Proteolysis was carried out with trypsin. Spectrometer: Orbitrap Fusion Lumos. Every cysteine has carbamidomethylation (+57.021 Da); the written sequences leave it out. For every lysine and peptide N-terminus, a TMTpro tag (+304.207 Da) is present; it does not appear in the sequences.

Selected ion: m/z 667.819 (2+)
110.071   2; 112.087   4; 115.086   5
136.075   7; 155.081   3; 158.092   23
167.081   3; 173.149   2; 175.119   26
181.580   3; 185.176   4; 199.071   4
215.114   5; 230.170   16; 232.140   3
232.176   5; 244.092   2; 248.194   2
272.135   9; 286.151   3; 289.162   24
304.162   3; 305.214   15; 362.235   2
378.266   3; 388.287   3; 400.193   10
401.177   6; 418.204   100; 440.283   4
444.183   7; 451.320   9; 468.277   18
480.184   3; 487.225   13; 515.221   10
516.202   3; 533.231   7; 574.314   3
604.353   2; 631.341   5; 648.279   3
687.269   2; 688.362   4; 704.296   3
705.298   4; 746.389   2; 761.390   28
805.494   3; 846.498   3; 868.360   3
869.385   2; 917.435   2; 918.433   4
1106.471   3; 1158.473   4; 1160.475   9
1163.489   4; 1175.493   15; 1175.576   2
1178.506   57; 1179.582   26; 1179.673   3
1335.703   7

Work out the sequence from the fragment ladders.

Given a precursor m/z of 667.819 and a charge of 2+, the neutral mass equals 1333.623 Da.

y series, read from the C-terminus, starting from water plus a proton (19.018):
y1 175.119: +156.101 = R
y2 232.140: +57.021 = G
y3 289.162: +57.022 = G
y4 418.204: +129.042 = E
y5 533.231: +115.027 = perhaps D
y(n) 704.296: +171.065 = a gap that fits G + N (order open)
MH+ exceeds the last y ion by 630.33, corresponding to perhaps Y + Y, after taking off the terminal +304.21

Series: b; read from: N-terminus; start: a proton (1.007):
b1 468.277: +467.270 = Y with the terminal +304.21
b2 631.341: +163.064 = Y
b3 688.362: +57.021 = G
b(n) 917.435: +229.073 = a gap that fits D + N (order open)

Given the precursor mass, the b ion at 688.362 and the y ion at 533.231 break bonds that are 114.04 apart: perhaps N, or G + G

Result: YYG(114.04 Da)(115.027 Da)EGGR, incomplete where a mass is shown.

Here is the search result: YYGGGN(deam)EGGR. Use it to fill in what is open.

The gap of 114.04 is GG, calculated 114.043.
The gap of 115.027 is N(deam), calculated 115.027.
Whole peptide: calculated 1333.622 Da, measured 1333.623.

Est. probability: 99%
Fragment matches:
175.119,y1
232.140,y2
289.162,y3
418.204,y4
533.231,y5
704.296,y8
468.277,b1
631.341,b2
688.362,b3
917.435,b6
158.092,y1-17
215.114,y2-17
272.135,y3-17
400.193,y4-18
401.177,y4-17
515.221,y5-18
516.202,y5-17
687.269,y8-17
440.283,a1
244.092,internal EGG
112.087,imm. R-17
136.075,imm. Y
305.214,whole tag